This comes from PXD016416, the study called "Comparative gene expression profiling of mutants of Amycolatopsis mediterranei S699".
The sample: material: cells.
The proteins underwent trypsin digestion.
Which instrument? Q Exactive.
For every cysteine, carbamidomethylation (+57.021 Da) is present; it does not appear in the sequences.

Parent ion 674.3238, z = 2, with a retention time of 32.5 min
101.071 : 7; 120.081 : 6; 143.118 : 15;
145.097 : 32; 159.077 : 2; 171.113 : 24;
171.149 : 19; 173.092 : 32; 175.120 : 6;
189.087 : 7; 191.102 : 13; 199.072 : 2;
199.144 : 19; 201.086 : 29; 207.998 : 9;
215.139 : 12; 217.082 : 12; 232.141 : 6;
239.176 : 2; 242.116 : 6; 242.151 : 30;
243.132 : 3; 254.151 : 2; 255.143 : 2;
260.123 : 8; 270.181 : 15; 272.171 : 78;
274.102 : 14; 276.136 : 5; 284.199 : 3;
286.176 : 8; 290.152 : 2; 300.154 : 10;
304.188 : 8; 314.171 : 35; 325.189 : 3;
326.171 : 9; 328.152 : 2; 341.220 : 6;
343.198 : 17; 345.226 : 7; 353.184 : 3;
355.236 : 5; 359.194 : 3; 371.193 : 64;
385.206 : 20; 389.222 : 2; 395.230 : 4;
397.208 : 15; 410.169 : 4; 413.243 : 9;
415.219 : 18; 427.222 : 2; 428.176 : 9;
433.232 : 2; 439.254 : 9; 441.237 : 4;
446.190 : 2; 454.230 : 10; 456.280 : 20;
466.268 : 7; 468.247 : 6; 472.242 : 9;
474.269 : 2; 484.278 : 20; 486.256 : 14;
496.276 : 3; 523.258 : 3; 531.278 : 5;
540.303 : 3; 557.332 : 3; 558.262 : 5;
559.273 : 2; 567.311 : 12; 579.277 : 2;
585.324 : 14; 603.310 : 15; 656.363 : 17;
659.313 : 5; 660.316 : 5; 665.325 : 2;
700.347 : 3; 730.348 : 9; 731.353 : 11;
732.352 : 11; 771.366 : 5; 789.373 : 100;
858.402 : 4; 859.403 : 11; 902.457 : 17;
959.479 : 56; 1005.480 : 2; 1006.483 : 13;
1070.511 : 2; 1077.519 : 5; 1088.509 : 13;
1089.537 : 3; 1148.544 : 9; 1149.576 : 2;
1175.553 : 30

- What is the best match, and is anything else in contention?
  #1 TASEGIGEEELGR [0.99]

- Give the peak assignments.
  145.097 -> a2, 173.092 -> b2, 175.120 -> y1, 232.141 -> y2, 242.116 -> b3-H2O, 260.123 -> b3, 274.102 -> internal SEG, 300.154 -> internal EGI, 345.226 -> y3, 428.176 -> b5-H2O, 446.190 -> b5, 474.269 -> y4, 531.278 -> a6, 559.273 -> b6, 579.277 -> y11-H2O 2+, 603.310 -> y5, 732.352 -> y6, 771.366 -> y7-H2O, 789.373 -> y7, 902.457 -> y8, 959.479 -> y9, 1070.511 -> y10-H2O, 1175.553 -> y11
Probable co-eluting peptide: VVAAFQATGNDPR, 2+, precursor 673.35. Ions: 199.144 -> b2, 270.181 -> b3, 272.171 -> y2, 341.220 -> b4, 558.262 -> y5, 659.313 -> y6, 730.348 -> y7, 858.402 -> y8, 1005.480 -> y9